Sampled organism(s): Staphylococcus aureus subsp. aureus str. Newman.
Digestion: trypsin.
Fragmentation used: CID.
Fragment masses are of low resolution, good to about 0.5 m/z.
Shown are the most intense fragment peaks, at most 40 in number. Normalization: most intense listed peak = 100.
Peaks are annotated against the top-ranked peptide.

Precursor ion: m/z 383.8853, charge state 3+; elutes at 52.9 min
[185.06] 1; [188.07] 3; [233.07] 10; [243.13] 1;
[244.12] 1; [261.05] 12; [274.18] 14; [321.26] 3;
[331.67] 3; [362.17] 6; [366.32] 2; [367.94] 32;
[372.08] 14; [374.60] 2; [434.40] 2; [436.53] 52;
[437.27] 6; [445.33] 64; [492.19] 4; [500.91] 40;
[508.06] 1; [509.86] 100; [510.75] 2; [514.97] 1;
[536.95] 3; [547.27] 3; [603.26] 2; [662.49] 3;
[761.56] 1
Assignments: 321.26 -> y2 +K[+8.0142]R[+10.0083], 434.40 -> y3 +I, 547.27 -> y4 +L, 274.18 -> y4²⁺, 662.49 -> y5 +D, 331.67 -> y5²⁺, 761.56 -> y6 +V, 445.33 -> y7²⁺ +Q, 509.86 -> y8²⁺ +E, 261.05 -> b2 +ME, 603.26 -> b5 +QVD, 436.53 -> y7-H2O²⁺, 500.91 -> y8-H2O²⁺, 372.08 -> b3-NH3, 233.07 -> a2
Interpretation: MEQVDLIK[+8.0142]R[+10.0083], probability 0.99
Molecular formula: C36[13C]12H86N8[15N]6O15S
Calculated monoisotopic mass: 1148.6342 Da
Matched intensity: 83%